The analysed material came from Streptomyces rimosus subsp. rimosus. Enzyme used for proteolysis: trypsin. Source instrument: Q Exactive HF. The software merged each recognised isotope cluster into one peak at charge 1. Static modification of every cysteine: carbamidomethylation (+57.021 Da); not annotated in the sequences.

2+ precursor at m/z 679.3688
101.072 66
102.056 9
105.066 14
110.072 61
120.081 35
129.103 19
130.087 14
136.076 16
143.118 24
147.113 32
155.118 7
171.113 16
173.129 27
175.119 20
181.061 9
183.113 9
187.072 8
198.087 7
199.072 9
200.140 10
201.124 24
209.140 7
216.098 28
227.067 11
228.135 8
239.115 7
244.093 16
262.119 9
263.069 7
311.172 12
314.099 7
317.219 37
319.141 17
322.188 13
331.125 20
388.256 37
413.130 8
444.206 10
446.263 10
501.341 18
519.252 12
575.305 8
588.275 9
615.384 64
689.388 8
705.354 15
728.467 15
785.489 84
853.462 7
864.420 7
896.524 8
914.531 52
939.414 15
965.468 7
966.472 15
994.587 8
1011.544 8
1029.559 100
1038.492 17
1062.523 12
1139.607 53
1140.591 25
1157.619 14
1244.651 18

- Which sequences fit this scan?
  LSQDEGINLAGIK
Confidence in the match: 0.99
Could also be: none close

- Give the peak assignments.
  y10 (1029.56), y8 (785.49), imm. Q (101.07), y6 (615.38), y11-H2O (1139.61), y9 (914.53), y3 (317.22), y4 (388.26), y1 (147.11), int(SQ) (216.10), a2 (173.13), y11-NH3 (1140.59), b2 (201.12), int(GI-CO) (143.12), int(SQD) (331.13), y1-H2O (129.10), y5 (501.34), y12 (1244.65), int(QD) (244.09), int(GI) (171.11), y7 (728.47), y11 (1157.62), y1-NH3 (130.09), b3-H2O (311.17), int(IN-CO) (200.14), b4 (444.21), b2-H2O (183.11), imm. E (102.06), int(IN) (228.14), y10-H2O (1011.54), y9-H2O (896.52), int(EG) (187.07), int(SQ-H2O) (198.09)

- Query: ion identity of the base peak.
  It is y10 at m/z 1029.559: the last 10 residues (DEGINLAGIK), charge 1+.

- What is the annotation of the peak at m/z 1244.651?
  m/z 1244.651 is due to y12, that is, the last 12 residues (SQDEGINLAGIK), charge 1+.

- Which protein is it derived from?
  Heat shock protein HspR (hspR2, A0ABY3Z4Y1), residues 71 to 83.